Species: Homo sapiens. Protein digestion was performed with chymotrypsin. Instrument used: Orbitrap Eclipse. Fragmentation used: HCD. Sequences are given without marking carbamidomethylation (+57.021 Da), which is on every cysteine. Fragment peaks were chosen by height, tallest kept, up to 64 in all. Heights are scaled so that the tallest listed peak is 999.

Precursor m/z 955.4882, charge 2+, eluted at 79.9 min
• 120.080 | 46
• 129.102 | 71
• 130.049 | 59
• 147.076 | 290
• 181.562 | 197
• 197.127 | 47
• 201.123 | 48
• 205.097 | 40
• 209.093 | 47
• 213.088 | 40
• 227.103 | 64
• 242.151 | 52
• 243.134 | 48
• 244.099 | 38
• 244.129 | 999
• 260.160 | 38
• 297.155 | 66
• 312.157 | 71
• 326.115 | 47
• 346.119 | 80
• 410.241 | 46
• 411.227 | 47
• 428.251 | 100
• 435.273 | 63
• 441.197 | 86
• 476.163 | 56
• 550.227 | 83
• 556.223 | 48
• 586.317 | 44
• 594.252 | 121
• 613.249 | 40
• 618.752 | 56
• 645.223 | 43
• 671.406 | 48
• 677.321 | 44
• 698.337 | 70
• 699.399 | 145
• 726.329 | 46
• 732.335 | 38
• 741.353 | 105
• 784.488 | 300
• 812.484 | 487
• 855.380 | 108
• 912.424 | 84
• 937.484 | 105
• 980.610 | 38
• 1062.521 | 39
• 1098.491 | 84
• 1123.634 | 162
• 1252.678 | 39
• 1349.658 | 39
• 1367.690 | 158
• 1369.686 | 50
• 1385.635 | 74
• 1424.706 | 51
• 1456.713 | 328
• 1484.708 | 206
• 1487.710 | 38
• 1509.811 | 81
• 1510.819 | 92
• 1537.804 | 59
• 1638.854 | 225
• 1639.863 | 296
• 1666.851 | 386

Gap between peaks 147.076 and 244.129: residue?
The interval measures 97.053 and matches proline (P), residue mass 97.053.

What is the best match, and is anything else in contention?
VMRQALIPVDEDGLEPQ [99%]

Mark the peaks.
- y1, 147.076
- y2, 244.129
- y10, 1098.491
- b5, 586.317
- b6, 699.399
- b7, 812.484
- b10, 1123.634
- b11, 1252.678
- b12, 1367.690
- b13, 1424.706
- b14, 1537.804
- b15, 1666.851
- y1-NH3, 130.049
- y2-NH3, 227.103
- a6, 671.406
- a7, 784.488
- a14, 1509.811
- a15, 1638.854
- int(PV), 197.127
- int(LE), 243.134
- int(PVD), 312.157
- int(PVDE), 441.197
- int(PVDED), 556.223
- int(PVDEDG), 613.249
- a14 13C, 1510.819
- a15 13C, 1639.863

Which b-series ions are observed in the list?
b5, b6, b7, b10, b11, b12, b13, b14 and b15.

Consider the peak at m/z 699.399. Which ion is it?
Ion b6 is the peak at m/z 699.399: the first 6 residues (VMRQAL), charge 1+.